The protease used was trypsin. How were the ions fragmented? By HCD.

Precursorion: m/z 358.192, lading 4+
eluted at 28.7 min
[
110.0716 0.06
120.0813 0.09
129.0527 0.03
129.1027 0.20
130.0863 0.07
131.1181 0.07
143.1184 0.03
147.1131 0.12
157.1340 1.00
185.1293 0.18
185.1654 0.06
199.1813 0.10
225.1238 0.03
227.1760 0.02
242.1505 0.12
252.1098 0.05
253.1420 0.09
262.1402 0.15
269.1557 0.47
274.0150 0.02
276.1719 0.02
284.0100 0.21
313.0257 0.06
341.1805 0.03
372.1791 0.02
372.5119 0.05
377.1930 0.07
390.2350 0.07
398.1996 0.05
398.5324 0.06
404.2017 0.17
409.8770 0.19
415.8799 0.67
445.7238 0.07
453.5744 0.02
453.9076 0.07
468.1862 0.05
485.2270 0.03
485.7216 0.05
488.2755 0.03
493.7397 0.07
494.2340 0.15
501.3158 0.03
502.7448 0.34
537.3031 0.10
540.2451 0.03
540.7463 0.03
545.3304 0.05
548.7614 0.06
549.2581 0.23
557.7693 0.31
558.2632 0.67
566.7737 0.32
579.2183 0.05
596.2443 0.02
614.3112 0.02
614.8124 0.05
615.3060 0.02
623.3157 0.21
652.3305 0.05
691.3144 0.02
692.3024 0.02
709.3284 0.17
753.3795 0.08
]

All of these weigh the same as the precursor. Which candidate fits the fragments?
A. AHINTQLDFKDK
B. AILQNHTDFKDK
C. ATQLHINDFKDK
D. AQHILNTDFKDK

Option: B; peptide: AILQNHTDFKDK. Count the b and y ions that match: 7 for A, 15 for B, 7 for C and 9 for D.

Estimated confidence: high
Assigned peaks: 157.13 (a2), 558.26 (y9-NH3 2+), 415.88 (y10 3+), 269.16 (y4 2+), 502.74 (y8 2+), 566.77 (y9 2+), 557.77 (y9-H2O 2+), 623.32 (y10 2+), 129.10 (y1-H2O), 185.13 (b2), 262.14 (y2), 494.23 (y8-NH3 2+), 242.15 (internal LQ), 147.11 (y1), 537.30 (y4), 199.18 (internal IL-CO), 120.08 (imm(F)), 753.38 (y6), 377.19 (y6 2+), 445.72 (y7 2+), 493.74 (y8-H2O 2+), 390.24 (y3), 130.09 (y1-NH3), 110.07 (imm(H)), 652.33 (y5), 252.11 (internal NH), 468.19 (internal NHTD), 227.18 (internal IL), 614.31 (y10-H2O 2+), 276.17 (internal FK), 453.57 (y11 3+)